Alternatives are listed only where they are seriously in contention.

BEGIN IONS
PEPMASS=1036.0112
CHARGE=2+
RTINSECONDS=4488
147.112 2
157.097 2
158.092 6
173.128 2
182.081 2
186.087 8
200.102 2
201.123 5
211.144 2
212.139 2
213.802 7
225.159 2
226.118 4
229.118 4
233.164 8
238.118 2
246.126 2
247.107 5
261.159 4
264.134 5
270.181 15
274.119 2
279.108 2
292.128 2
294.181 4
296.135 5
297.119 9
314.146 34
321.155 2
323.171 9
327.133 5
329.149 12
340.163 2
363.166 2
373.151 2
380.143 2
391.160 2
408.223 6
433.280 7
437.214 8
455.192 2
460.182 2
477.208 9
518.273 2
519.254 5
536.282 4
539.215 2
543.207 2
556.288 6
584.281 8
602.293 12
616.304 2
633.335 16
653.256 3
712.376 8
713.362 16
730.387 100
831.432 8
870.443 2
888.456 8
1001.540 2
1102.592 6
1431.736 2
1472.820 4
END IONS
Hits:
  NAQYYTDITLGTPPQNFK, probability 0.99
Modifications: none
Share of listed intensity explained: 73%
Bonds covered: 14 of 17
Protein: Saccharopepsin (PEP4, P07267)
Position in protein: 88-105
Protein's organism: Saccharomyces cerevisiae
Peptide ends: one end was not made by the enzyme
Marked peaks: 147.112 [y_1], 158.092 [a_2], 186.087 [b_2], 200.102 [internal-AQ], 201.123 [internal-DI-CO], 226.118 [internal-PQ], 229.118 [internal-DI], 264.134 [internal-QY-CO], 292.128 [internal-QY], 294.181 [y_2], 296.135 [b_3-H2O], 297.119 [b_3-NH3], 314.146 [b_3], 323.171 [internal-PPQ], 327.133 [internal-YY], 340.163 [internal-PQN], 363.166 [internal-AQY], 380.143 [internal-YTD], 408.223 [y_3], 437.214 [internal-PPQN], 455.192 [internal-QYY], 460.182 [b_4-NH3], 477.208 [b_4], 518.273 [y_4-H2O], 519.254 [y_4-NH3], 536.282 [y_4], 543.207 [internal-YYTD], 584.281 [internal-PPQNF], 616.304 [y_5-NH3], 633.335 [y_5], 713.362 [y_6-NH3], 730.387 [y_6], 831.432 [y_7], 870.443 [y_8-H2O], 888.456 [y_8], 1001.540 [y_9], 1102.592 [y_10], 1431.736 [y_13]

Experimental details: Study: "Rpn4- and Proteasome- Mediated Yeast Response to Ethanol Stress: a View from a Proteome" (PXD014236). Organism of origin: Saccharomyces cerevisiae. Sample details: medium: YPD. Proteins were subjected to digestion with trypsin. Spectra from Q Exactive HF.